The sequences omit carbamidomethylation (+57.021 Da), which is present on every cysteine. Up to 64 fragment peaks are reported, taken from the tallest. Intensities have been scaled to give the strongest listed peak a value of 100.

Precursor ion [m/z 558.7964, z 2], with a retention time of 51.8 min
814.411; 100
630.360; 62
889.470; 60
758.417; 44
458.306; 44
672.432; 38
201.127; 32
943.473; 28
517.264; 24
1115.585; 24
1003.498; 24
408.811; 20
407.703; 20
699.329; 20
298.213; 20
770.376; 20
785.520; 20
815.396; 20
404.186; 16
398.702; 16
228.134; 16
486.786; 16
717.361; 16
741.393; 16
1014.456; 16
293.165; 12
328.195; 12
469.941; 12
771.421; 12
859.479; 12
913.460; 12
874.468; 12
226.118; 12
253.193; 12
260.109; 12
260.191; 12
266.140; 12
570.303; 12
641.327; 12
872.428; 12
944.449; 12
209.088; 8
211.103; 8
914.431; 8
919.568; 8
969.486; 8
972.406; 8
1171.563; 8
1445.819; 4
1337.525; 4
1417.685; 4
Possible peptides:
#1 LNMQLLNDR	0.99
Chemical formula: C46H81N15O15S
Theoretical neutral mass: 1115.5757 Da
Error: +2.3 ppm
Matched intensity: 28%
Bond coverage: 6 of 8
Neutral mass: 1115.578 Da
Order taken from the database: N7-R9
Fragment ions: y3 = 404.19, y4 = 517.26, y5 = 630.36, y6 = 758.42, y7 = 889.47, y8 = 1003.50, b2 = 228.13, y6-17 = 741.39, y7-17 = 872.43

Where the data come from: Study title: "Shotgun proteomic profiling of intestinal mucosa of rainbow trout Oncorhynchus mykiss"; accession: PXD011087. Taxonomy: Oncorhynchus mykiss. Conditions of this sample: material: posterior intestinal mucosa; treatment: mock exposure (sterile tryptic soya broth); time: 3 days post exposure; extract: FASP tryptic digest. Enzymatic digestion was performed using trypsin. Instrument of acquisition: TripleTOF 5600.